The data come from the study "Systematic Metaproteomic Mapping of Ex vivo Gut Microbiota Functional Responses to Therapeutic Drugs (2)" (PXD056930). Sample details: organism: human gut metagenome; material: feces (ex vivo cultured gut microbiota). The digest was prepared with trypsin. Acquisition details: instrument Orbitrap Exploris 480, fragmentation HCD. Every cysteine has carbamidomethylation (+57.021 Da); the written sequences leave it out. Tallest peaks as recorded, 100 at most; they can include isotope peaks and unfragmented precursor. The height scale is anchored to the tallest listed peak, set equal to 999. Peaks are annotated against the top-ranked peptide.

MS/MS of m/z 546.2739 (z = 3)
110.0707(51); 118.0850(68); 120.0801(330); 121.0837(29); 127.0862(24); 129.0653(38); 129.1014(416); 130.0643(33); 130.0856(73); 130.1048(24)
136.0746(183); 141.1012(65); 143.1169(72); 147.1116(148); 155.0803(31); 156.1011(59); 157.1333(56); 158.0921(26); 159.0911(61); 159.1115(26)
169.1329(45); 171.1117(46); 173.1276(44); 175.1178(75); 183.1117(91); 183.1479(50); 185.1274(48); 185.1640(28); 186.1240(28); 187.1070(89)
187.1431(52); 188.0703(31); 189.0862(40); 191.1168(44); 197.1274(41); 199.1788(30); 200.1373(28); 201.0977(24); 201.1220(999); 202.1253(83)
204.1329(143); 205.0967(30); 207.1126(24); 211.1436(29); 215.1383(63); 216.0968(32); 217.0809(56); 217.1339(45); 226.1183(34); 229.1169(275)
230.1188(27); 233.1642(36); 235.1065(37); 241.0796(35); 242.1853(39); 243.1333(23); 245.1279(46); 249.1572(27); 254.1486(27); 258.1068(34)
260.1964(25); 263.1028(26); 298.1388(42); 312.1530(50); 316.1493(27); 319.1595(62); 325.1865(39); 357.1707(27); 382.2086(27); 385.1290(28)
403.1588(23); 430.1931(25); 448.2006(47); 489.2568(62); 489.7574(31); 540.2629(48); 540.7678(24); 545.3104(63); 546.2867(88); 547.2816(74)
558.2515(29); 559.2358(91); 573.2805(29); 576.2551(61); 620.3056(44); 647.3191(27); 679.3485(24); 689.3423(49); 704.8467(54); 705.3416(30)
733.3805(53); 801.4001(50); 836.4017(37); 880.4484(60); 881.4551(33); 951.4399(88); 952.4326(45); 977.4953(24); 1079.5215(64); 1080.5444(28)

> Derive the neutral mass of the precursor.
That works out to 1635.800 Da: (m/z − 1.00728) × 3.

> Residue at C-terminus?
Lysine, written K.

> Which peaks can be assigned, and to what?
* 120.0801 = imm F
* 121.0837 = imm F isotope
* 129.1014 = y1-H2O
* 130.0856 = y1-NH3
* 130.1048 = y1-H2O isotope
* 147.1116 = y1
* 186.1240 = y2-H2O
* 187.1070 = y2-NH3
* 187.1431 = internal-TL-CO
* 189.0862 = internal-DT-CO
* 197.1274 = internal-TL-H2O
* 201.1220 = a2
* 202.1253 = a2 isotope
* 204.1329 = y2
* 215.1383 = internal-TL
* 217.0809 = internal-DT
* 229.1169 = b2
* 230.1188 = b2 isotope
* 235.1065 = internal-DF-CO
* 242.1853 = internal-LK
* 258.1068 = internal-QE
* 263.1028 = internal-DF
* 316.1493 = a3
* 319.1595 = y3
* 430.1931 = y4-H2O
* 448.2006 = y4
* 540.2629 = y9^2
* 540.7678 = y9^2 isotope
* 558.2515 = y5-H2O
* 559.2358 = y5-NH3
* 576.2551 = y5
* 689.3423 = y6
* 704.8467 = y12^2
* 801.4001 = b7
* 836.4017 = y7
* 951.4399 = y8
* 1079.5215 = y9

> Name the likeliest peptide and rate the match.
DIDTLKDFIQEN[Deamidated]GK (confidence 0.99)

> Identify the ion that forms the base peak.
What appears at m/z 201.1220 is a2, namely the first 2 residues (DI), charge 1+, minus CO.

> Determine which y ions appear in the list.
y1, y2, y3, y4, y5, y6, y7, y8, y9 and y12.